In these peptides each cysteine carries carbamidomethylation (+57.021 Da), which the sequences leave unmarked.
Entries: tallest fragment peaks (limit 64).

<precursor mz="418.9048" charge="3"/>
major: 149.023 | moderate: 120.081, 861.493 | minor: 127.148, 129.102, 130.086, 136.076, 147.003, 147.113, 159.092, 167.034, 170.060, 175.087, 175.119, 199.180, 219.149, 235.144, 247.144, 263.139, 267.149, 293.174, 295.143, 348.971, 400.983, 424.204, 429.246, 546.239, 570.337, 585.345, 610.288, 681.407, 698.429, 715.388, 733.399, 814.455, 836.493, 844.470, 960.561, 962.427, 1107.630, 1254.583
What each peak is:
  120.081 immonium F
  129.102 y1-H2O
  130.086 y1-NH3
  136.076 immonium Y
  147.113 y1
  219.149 int. FV-CO
  235.144 int. VY-CO
  247.144 int. FV
  263.139 int. VY
  267.149 a2
  293.174 y5²⁺
  295.143 b2
  429.246 y4
  585.345 y5
  681.407 y6-NH3
  698.429 y6
  844.470 y7-NH3
  861.493 y7
  960.561 y8
  1107.630 y9
What it could be: {"FFVYIRPGQK": "99%"}
Molecular formula: C62H91N15O13 | Calculated mass: 1253.6921 Da | Share of listed intensity explained: 49% | Bonds covered: 7 of 9 | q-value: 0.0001 | Neutral mass: 1253.693 Da

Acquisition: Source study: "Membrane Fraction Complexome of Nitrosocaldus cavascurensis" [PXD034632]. Sample from Candidatus Nitrosocaldus cavascurensis. Sample details: material: cell membrane fraction; medium: freshwater medium with 1 mM ammonium chloride and 1 mM pyruvate; setting: bioreactor batch culture at 68 °C, pH 7.0; extract: n-dodecyl-beta-D-maltoside solubilized membrane proteins, blue-native PAGE gel bands. Protease used: trypsin. The mass spectrometer used for acquisition was Q Exactive HF. These are deconvoluted peaks, so an ion of higher charge, the precursor included, can appear at its 1+ m/z.